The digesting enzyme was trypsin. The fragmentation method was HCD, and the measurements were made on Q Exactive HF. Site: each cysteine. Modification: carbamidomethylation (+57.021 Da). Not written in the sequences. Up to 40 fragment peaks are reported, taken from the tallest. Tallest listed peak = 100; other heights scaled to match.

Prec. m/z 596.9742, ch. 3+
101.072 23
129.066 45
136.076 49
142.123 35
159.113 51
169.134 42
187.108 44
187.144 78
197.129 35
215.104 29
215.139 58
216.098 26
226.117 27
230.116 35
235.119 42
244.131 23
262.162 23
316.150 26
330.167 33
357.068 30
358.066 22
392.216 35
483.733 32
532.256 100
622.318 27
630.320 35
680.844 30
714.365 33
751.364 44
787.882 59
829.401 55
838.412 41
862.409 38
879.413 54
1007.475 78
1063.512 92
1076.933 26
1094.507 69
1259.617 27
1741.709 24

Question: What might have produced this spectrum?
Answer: ITDVTPVPHN(deam)GCRPPK 0.98

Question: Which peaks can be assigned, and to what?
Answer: 187.11 (internal DV-CO) | 187.14 (a2) | 197.13 (b2-H2O) | 215.10 (internal DV) | 215.14 (b2) | 235.12 (internal PH) | 316.15 (internal TDV) | 330.17 (b3) | 483.73 (y8^2) | 532.26 (y9^2) | 630.32 (y11^2) | 680.84 (y12^2) | 714.37 (y6) | 787.88 (y14^2) | 829.40 (y7) | 838.41 (y15^2) | 1063.51 (y9) | 1259.62 (y11)

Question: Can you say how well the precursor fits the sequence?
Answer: Calc. m/z 596.9736, error +1.1 ppm.

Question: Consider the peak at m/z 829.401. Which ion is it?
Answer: Identity of m/z 829.401: y7 - the last 7 residues (NGCRPPK), charge 1+.